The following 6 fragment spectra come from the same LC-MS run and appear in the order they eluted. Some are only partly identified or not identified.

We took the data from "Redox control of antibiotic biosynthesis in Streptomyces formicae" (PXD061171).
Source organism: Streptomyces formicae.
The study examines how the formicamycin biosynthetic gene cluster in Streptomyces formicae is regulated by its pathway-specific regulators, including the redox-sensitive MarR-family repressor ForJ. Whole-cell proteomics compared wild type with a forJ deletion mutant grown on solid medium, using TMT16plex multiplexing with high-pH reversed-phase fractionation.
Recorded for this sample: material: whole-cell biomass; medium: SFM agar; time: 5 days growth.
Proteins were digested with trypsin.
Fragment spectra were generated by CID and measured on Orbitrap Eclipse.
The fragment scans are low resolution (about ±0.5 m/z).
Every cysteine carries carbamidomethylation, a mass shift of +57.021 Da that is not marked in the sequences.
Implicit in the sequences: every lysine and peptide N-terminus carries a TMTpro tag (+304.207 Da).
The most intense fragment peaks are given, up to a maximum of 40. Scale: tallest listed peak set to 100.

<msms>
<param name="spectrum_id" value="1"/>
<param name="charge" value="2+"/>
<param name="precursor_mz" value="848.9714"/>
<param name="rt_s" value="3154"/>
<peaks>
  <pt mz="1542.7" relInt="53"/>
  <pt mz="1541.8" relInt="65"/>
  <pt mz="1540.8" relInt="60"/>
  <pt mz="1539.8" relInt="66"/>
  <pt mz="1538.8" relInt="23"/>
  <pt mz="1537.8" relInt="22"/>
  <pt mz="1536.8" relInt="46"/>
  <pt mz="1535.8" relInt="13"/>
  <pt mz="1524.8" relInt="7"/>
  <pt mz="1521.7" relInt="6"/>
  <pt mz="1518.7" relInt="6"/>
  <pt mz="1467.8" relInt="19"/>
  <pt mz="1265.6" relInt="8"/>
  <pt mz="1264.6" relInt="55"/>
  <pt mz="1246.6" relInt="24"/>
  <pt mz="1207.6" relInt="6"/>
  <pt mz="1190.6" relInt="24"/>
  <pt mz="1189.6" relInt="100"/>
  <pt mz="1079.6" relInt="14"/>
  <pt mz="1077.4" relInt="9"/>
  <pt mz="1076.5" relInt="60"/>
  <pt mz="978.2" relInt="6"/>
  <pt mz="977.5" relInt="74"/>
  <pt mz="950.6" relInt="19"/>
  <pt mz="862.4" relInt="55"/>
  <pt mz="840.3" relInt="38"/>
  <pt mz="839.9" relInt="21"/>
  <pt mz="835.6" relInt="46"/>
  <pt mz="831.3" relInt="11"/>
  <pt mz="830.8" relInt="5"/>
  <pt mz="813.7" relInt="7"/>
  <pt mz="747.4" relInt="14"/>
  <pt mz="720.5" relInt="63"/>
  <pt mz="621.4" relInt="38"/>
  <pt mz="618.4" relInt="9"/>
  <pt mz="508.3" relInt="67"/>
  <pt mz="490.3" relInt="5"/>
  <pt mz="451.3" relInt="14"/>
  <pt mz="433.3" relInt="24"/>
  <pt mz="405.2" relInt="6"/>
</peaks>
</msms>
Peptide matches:
1) QGQEN[Deamidated]DVIGK	99%
Molecular formula: C60[13C]14H123N15[15N]4O25
Annotation: [(405.2, "a1"), (433.3, "b1"), (451.3, "y1"), (490.3, "b2"), (508.3, "y2"), (618.4, "b3"), (621.4, "y3"), (720.5, "y4"), (747.4, "b4"), (835.6, "y5"), (840.3, "prec-H2O++"), (862.4, "b5"), (950.6, "y6"), (977.5, "b6"), (1076.5, "b7"), (1077.4, "b7 13C"), (1079.6, "y7"), (1189.6, "b8"), (1190.6, "b8 13C"), (1207.6, "y8"), (1246.6, "b9"), (1264.6, "y9"), (1265.6, "y9 13C")]

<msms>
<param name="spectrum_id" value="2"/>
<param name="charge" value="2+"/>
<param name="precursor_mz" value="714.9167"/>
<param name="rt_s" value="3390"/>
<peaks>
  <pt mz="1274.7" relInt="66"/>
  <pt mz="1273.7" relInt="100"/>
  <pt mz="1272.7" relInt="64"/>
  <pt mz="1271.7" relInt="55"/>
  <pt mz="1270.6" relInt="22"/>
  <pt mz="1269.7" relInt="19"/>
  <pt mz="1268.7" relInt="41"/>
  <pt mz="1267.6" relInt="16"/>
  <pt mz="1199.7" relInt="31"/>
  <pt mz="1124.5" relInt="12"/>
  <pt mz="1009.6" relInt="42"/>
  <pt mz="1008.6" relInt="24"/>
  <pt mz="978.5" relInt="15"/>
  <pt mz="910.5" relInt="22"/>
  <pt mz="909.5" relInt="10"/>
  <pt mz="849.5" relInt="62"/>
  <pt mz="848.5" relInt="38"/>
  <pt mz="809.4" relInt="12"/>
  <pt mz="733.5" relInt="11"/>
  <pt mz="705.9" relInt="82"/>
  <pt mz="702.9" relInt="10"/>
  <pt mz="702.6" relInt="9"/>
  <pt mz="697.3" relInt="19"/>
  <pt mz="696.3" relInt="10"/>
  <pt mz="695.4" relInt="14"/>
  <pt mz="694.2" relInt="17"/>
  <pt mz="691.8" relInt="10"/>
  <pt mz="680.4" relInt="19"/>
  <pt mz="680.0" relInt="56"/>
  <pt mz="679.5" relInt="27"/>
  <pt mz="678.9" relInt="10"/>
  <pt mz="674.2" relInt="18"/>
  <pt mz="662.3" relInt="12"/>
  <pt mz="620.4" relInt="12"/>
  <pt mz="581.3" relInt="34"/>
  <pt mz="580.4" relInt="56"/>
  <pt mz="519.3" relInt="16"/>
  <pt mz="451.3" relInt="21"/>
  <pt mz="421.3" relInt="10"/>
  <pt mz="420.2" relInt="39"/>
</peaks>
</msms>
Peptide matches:
1) DVTLDEK selected as M+1	99%
Molecular formula: C50[13C]14H108N10[15N]4O21
From protein: Putative cytochrome P450 hydroxylase (KY5_3091c, A0A291Q8T4)
Annotation: [(420.2, "b1"), (421.3, "b1 13C"), (451.3, "y1"), (519.3, "b2"), (580.4, "y2"), (620.4, "b3"), (695.4, "y3"), (705.9, "prec-H2O++"), (733.5, "b4"), (848.5, "b5"), (909.5, "y5"), (1008.6, "y6")]

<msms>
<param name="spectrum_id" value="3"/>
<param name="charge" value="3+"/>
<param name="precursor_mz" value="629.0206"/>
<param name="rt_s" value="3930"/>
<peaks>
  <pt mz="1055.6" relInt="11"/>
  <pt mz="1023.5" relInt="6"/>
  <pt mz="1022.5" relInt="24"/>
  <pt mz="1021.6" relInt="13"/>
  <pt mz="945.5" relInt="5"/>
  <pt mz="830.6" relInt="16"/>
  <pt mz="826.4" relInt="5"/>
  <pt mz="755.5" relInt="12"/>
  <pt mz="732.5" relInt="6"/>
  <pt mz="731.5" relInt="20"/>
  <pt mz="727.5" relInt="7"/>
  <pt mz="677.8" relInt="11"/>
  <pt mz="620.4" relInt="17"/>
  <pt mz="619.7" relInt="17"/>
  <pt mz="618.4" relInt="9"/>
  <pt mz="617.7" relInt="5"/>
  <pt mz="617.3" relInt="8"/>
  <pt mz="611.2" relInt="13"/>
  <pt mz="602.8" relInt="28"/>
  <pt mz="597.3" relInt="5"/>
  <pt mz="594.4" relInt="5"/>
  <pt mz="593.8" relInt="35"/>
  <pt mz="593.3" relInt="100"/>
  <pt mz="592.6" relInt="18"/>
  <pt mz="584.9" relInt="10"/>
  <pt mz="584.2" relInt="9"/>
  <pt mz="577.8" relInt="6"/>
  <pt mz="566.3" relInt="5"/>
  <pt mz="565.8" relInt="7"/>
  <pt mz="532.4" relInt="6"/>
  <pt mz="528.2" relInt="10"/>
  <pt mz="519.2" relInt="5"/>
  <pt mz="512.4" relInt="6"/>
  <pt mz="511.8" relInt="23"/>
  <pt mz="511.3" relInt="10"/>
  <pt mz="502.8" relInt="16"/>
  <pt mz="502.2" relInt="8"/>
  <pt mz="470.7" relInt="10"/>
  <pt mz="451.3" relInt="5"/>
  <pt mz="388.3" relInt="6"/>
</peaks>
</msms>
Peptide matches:
1) VDVLVN[Deamidated]NAGTATLHR	95%
Molecular formula: C75[13C]7H138N22[15N]2O26
From protein: 3-oxoacyl-[acyl-carrier protein] reductase (KY5_0707, A0A291Q2K7)
Annotation: [(470.7, "y9++"), (528.2, "y10++"), (577.8, "y11++"), (597.3, "y5"), (618.4, "b3"), (731.5, "b4"), (755.5, "y7"), (826.4, "y8"), (830.6, "b5"), (945.5, "b6"), (1055.6, "y10")]

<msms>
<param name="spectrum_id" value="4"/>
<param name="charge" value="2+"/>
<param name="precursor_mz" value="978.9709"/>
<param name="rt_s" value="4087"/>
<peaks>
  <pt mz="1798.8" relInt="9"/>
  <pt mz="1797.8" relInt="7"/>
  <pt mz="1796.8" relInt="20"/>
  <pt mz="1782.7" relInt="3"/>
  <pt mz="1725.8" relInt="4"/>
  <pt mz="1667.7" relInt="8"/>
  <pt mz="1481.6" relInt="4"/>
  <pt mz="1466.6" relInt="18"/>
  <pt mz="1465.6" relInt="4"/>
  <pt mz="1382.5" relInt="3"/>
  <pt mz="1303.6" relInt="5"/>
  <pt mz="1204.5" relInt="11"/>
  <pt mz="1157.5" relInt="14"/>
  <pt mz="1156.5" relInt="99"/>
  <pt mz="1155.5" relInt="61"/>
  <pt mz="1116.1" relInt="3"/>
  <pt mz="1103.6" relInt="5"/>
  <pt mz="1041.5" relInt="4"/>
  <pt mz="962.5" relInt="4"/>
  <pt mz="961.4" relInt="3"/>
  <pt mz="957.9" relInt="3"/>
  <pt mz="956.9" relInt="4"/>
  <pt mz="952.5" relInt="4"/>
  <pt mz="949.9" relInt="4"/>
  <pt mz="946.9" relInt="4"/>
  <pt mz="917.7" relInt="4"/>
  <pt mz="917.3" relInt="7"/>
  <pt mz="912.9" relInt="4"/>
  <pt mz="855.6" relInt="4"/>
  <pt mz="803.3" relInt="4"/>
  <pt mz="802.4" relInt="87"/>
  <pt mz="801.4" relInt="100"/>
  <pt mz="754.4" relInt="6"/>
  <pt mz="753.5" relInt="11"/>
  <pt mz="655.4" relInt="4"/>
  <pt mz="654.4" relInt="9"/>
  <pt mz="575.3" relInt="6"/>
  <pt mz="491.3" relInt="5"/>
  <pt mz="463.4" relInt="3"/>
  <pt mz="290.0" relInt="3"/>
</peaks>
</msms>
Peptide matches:
1) WYVTGEDPEVGEDR selected as M+1	75%
Annotation: [(463.4, "a1"), (491.3, "b1"), (575.3, "y5"), (654.4, "b2"), (655.4, "b2 13C"), (753.5, "b3"), (754.4, "b3 13C"), (801.4, "y7"), (1155.5, "b7"), (1465.6, "y13")]

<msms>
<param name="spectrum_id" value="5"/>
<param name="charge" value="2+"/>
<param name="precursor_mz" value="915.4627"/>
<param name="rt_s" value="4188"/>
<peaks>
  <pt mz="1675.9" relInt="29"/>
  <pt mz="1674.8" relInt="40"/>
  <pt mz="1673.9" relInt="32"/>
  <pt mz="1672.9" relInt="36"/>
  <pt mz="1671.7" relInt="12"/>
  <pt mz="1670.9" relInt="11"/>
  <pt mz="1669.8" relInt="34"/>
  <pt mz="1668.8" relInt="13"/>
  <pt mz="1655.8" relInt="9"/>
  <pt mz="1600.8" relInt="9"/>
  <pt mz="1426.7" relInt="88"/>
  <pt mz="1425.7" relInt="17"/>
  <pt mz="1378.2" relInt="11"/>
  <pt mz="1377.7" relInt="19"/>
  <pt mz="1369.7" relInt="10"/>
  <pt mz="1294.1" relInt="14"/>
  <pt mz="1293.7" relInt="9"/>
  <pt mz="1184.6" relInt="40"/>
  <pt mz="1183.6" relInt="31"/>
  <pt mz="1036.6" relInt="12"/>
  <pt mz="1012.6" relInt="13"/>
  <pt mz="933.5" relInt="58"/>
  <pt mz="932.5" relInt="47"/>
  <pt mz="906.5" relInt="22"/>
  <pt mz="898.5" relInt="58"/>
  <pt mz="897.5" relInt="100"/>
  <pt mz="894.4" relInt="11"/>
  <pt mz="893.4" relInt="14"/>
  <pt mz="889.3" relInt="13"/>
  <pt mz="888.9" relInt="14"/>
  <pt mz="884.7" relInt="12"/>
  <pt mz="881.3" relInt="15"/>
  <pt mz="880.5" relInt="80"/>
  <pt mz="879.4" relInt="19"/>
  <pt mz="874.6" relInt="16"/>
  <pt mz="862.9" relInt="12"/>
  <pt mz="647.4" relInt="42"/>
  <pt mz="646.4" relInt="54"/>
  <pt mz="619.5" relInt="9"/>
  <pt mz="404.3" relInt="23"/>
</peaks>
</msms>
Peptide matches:
1) VGGTYDGNDATLWR selected as M+1	75%
Annotation: [(404.3, "b1"), (619.5, "b4"), (646.4, "y5"), (879.4, "b6-H2O"), (897.5, "b6"), (898.5, "b6 13C"), (932.5, "y8"), (1183.6, "b9"), (1293.7, "y11-H2O"), (1425.7, "y13")]

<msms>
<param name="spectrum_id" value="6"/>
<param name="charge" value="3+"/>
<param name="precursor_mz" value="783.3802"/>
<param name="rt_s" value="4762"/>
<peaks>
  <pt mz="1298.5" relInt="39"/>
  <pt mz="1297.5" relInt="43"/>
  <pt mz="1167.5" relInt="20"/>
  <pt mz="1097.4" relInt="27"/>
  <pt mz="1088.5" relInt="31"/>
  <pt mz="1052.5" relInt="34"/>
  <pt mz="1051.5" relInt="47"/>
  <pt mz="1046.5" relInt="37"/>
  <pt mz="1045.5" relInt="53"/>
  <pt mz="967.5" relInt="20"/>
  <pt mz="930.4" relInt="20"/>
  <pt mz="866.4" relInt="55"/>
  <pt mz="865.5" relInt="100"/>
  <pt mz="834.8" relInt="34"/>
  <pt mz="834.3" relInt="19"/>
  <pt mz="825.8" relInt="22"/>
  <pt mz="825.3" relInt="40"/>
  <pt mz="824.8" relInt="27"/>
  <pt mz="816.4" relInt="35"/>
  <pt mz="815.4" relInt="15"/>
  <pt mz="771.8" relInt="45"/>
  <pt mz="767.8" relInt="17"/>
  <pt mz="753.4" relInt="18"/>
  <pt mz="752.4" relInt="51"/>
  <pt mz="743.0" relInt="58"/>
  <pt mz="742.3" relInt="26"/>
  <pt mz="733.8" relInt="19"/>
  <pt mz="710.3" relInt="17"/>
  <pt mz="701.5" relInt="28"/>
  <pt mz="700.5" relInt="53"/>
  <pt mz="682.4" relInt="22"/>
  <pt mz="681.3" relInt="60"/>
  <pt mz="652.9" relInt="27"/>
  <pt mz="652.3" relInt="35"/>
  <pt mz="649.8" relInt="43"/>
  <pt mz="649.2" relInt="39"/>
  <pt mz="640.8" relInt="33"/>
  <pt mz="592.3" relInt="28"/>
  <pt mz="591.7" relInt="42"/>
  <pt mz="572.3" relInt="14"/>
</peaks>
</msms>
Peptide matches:
1) NFDALWN[Deamidated]HDDDQGVGALR	95%
Molecular formula: C96[13C]7H151N27[15N]2O34
From protein: Ribose ABC transporter, periplasmic ribose-binding protein RbsB (KY5_6928, A0A291QKB2)
Annotation: [(572.3, "y6"), (591.7, "y11++"), (649.8, "y12++"), (652.3, "b8++"), (681.3, "b3"), (700.5, "y7"), (701.5, "y7 13C"), (733.8, "y13-NH3++ or y13-H2O++"), (742.3, "y13++"), (752.4, "b4"), (753.4, "b4 13C"), (767.8, "b10++"), (815.4, "y8"), (824.8, "b11++"), (834.8, "y15++"), (865.5, "b5"), (866.4, "b5 13C"), (930.4, "y9"), (1045.5, "y10"), (1046.5, "y10 13C"), (1051.5, "b6"), (1052.5, "b6 13C"), (1297.5, "y12"), (1298.5, "y12 13C")]